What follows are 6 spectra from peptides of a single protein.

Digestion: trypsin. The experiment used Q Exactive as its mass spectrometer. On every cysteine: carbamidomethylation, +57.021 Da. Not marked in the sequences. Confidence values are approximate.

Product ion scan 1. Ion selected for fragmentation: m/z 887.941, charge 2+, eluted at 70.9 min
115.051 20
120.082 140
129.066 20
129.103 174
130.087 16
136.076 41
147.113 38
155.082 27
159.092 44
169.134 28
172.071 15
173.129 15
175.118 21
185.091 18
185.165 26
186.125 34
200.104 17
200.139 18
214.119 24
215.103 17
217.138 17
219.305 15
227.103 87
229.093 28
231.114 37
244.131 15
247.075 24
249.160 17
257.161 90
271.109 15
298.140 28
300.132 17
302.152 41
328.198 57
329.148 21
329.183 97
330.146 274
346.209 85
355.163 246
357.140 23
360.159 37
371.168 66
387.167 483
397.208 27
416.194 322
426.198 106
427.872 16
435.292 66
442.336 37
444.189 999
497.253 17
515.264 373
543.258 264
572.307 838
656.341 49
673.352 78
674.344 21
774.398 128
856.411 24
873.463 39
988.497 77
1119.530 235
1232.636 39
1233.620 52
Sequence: [Gln->pyro-Glu]-QFAGGVIMDVTTPEQAK
Probability correct: 99%
Identified fragments:
444.19 → b5
572.31 → y5
387.17 → b4
515.26 → a6
416.19 → a5
330.15 → b3
543.26 → b6
355.16 → internal PEQ
1119.53 → y10
129.10 → y1-H2O
120.08 → F immonium
774.40 → y7
426.20 → internal PEQA
329.18 → y3-NH3
227.10 → internal PE
346.21 → y3
673.35 → y6
988.50 → y9
328.20 → y3-H2O
656.34 → b7
302.15 → a3
1232.64 → y11
873.46 → y8
147.11 → y1
360.16 → internal IMD
231.11 → a2
214.12 → internal GGV
247.08 → internal MD
329.15 → internal EQA
115.05 → internal GG
129.07 → internal AG
200.14 → y2-H2O
215.10 → internal DV
200.10 → internal QA
130.09 → y1-NH3

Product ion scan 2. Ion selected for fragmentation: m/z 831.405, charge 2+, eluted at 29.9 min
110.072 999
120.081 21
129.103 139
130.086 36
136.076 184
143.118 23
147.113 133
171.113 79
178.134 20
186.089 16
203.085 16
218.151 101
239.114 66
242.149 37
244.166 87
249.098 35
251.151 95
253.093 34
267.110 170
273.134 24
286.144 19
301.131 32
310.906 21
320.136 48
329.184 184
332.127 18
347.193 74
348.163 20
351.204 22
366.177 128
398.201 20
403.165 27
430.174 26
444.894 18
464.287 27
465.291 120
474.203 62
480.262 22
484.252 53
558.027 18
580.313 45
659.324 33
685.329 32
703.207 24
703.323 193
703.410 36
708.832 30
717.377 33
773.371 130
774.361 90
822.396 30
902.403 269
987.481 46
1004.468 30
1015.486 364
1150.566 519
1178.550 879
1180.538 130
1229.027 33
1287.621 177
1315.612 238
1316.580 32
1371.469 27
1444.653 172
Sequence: VAAMREDELYHEAK
Probability correct: 99%
Identified fragments:
110.07 → H immonium
1178.55 → b10
1015.49 → b9
902.40 → b8
1315.61 → b11
329.18 → y3-H2O
136.08 → Y immonium
1287.62 → a11
1444.65 → b12
267.11 → internal HE
129.10 → y1-H2O
147.11 → y1
773.37 → b7
218.15 → y2
171.11 → b2
347.19 → y3
239.11 → internal HE-CO
484.25 → y4
242.15 → b3
130.09 → y1-NH3
249.10 → internal HE-H2O
301.13 → internal YH
822.40 → parent-H2O²⁺
1004.47 → y8
430.17 → internal YHE
273.13 → internal YH-CO
143.12 → a2
203.09 → internal AM

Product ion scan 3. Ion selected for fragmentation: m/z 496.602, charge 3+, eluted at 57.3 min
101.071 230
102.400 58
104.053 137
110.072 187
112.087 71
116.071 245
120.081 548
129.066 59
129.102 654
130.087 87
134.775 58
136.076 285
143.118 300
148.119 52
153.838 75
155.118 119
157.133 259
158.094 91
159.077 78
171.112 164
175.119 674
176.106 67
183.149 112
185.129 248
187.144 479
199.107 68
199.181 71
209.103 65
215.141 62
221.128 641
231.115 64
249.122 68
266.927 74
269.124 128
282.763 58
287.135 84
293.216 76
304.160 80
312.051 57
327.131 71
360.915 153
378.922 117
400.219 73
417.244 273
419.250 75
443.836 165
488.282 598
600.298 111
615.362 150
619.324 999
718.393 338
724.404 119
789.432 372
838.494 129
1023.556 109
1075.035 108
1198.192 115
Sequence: IAESAGAVAVMALER
Probability correct: 99%
Identified fragments:
619.32 → y5
175.12 → y1
488.28 → y4
789.43 → y7
718.39 → y6
417.24 → y3
157.13 → a2
185.13 → b2
104.05 → M immonium
600.30 → b7
158.09 → y1-NH3
287.14 → y2-NH3
304.16 → y2
400.22 → y3-NH3
112.09 → R-NH3 immonium

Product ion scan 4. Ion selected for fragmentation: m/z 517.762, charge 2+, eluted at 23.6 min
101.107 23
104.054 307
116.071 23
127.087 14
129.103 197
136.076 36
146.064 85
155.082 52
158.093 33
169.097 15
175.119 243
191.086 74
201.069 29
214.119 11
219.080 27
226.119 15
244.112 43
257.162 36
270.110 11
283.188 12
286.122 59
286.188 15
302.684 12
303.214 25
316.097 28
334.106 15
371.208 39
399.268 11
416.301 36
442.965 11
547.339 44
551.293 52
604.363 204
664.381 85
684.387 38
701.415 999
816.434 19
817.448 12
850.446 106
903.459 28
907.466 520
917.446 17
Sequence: MSDPGMIKR
Probability correct: 99%
Identified fragments:
701.42 → y6
104.05 → M immonium
175.12 → y1
604.36 → y5
191.09 → a2
286.12 → internal PGM
155.08 → internal PG
547.34 → y4
684.39 → y6-NH3
416.30 → y3
158.09 → y1-NH3
201.07 → b2-H2O
316.10 → b3-H2O
219.08 → b2
303.21 → y2
101.11 → K immonium
816.43 → y7
334.11 → b3
286.19 → y2-NH3
127.09 → internal PG-CO
302.68 → y5²⁺
270.11 → internal DPG
399.27 → y3-NH3
Probably mixed in: KGGELYNVR/2 at m/z 518.29, with y4 551.29, y5 664.38, y7 850.45, y8 907.47

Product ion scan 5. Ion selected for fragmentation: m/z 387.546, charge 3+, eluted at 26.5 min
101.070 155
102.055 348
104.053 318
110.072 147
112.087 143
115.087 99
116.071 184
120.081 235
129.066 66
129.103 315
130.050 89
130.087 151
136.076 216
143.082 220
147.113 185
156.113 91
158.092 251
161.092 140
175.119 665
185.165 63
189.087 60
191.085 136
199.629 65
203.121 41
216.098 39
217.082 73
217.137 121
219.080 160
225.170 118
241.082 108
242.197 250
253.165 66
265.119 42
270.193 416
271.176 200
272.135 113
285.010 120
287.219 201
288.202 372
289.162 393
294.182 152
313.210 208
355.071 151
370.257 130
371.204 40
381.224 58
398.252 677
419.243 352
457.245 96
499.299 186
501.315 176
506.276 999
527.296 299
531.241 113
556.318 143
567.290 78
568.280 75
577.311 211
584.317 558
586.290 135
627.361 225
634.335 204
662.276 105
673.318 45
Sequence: RIQEGASMIR
Probability correct: 99%
Identified fragments:
506.28 → y4
398.25 → b3
175.12 → y1
584.32 → b5
270.19 → b2
289.16 → y5²⁺
288.20 → y2
419.24 → y3
102.06 → E immonium
104.05 → M immonium
527.30 → b4
158.09 → y1-NH3
242.20 → a2
577.31 → y5
634.34 → y6
271.18 → y2-NH3
499.30 → a4
219.08 → internal SM
101.07 → Q immonium
556.32 → a5
112.09 → R-NH3 immonium
191.09 → internal SM-CO
370.26 → a3
567.29 → b5-NH3
253.17 → b2-NH3
129.07 → internal GA
199.63 → b3²⁺
381.22 → b3-NH3
216.10 → internal GAS

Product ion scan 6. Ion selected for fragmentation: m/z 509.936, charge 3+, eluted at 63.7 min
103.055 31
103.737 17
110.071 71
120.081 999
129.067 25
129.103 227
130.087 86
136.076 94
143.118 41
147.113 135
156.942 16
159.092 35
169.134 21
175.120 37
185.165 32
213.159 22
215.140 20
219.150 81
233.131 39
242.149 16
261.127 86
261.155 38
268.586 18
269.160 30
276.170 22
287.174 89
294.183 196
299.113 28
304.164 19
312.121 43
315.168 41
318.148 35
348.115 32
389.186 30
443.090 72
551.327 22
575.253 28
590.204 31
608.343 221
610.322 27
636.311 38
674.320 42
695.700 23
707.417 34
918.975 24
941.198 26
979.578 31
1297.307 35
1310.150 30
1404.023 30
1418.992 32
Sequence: M[Oxidation]LGAEGVFVGSGIFK
Probability correct: 99%
Identified fragments:
120.08 → F immonium
129.10 → y1-H2O
608.34 → y6
294.18 → y2
147.11 → y1
130.09 → y1-NH3
261.13 → b2
674.32 → b7
315.17 → internal GSGI
233.13 → a2
318.15 → b3
707.42 → y7
389.19 → b4
575.25 → b6
610.32 → b7-CH4SO
129.07 → internal GA
276.17 → y2-H2O
551.33 → y5
242.15 → internal LGA

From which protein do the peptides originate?
Pyridoxal 5'-phosphate synthase subunit PdxS (pdxS, A0A0B7GZH6, Treponema phagedenis).

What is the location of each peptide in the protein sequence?
QFAGGVIMDVTTPEQAK (10-26), IAESAGAVAVMALER (27-41), MSDPGMIKR (55-63), RIQEGASMIR (132-141), VAAMREDELYHEAK (168-181), MLGAEGVFVGSGIFK (220-234).

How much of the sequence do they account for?
The covered part amounts to 80 of 286 residues (28%).